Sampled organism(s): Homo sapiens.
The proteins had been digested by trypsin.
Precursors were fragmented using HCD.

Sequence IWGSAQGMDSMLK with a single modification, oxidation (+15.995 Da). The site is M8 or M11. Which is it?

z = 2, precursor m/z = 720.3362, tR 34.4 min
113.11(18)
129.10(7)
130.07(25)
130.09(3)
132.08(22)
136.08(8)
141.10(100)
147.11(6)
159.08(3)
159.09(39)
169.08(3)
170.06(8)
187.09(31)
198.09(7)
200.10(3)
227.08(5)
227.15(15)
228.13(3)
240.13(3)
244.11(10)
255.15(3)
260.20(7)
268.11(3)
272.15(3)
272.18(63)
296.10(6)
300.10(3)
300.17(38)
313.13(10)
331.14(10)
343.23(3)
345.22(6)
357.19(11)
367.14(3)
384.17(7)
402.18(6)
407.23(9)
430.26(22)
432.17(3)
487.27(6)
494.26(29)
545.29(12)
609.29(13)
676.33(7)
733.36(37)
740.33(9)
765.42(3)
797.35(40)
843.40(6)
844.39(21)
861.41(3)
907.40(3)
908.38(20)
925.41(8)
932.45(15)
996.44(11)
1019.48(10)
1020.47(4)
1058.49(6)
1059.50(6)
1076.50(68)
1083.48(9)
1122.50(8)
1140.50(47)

y3 at 407.23, y4 at 494.26 and y5 at 609.29 can be explained by M11 but not by M8. The peptide is IWGSAQGMDSM[+15.9949]LK, with the modification on M11.

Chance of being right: 0.98
Annotation:
147.11	y1
260.20	y2
407.23	y3
494.26	y4
609.29	y5
740.33	y6
797.35	y7
925.41	y8
996.44	y9
1083.48	y10
1140.50	y11
300.17	b2
357.19	b3
129.10	y1-18
130.09	y1-17
343.23	y3-64
430.26	y4-64
545.29	y5-64
676.33	y6-64
733.36	y7-64
861.41	y8-64
907.40	y8-18
908.38	y8-17
932.45	y9-64
1019.48	y10-64
1076.50	y11-64
1122.50	y11-18
272.18	a2
200.10	internal AQ
244.11	internal WG
313.13	internal WGS-18
331.14	internal WGS
159.09	immonium W